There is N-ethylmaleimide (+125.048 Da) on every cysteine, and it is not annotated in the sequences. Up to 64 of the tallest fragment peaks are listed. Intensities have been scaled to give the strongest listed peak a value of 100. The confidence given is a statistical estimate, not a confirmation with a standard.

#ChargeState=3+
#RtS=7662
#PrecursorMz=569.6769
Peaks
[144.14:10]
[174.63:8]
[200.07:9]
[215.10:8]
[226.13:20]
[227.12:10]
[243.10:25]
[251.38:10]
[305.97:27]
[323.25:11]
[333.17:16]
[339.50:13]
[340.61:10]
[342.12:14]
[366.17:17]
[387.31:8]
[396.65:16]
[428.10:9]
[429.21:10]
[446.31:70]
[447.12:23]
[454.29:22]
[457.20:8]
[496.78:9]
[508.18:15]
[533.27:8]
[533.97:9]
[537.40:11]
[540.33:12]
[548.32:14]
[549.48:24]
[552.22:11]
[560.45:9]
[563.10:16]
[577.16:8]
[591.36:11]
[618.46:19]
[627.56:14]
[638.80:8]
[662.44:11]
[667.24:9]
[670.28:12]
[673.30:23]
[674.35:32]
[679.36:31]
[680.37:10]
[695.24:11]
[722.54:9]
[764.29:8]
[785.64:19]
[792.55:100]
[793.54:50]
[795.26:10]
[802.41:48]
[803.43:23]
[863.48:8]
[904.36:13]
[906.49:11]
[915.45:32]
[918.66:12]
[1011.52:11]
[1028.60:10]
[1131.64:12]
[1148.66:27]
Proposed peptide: (ac)-KGLLPQILENLLSAR
Reliability: 65%
Neutral mass: 1706.009 Da
Assignments: 333.17 [y3] | 446.31 [y4] | 673.30 [y6] | 802.41 [y7] | 915.45 [y8] | 1028.60 [y9] | 627.56 [y11²⁺] | 454.29 [b4] | 679.36 [b6] | 792.55 [b7] | 396.65 [b7²⁺] | 1148.66 [b10] | 429.21 [y4-NH3] | 1011.52 [y9-NH3] | 618.46 [y11-H2O²⁺] | 323.25 [b3-H2O] | 533.27 [b5-H2O] | 722.54 [b13-H2O²⁺] | 200.07 [a2] | 447.12 [y4 isotope] | 680.37 [b6 isotope] | 793.54 [b7 isotope] | 803.43 [y7 isotope]

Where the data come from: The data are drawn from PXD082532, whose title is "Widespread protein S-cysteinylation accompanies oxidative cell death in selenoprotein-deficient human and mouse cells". The study's record names Homo sapiens and Mus musculus. Conditions of this sample: extract: in-gel tryptic digest. The protease used was trypsin. The measurements used Orbitrap Fusion Lumos as the mass spectrometer and HCD for fragmentation. Low-resolution MS/MS; allow 0.5 m/z on fragment masses.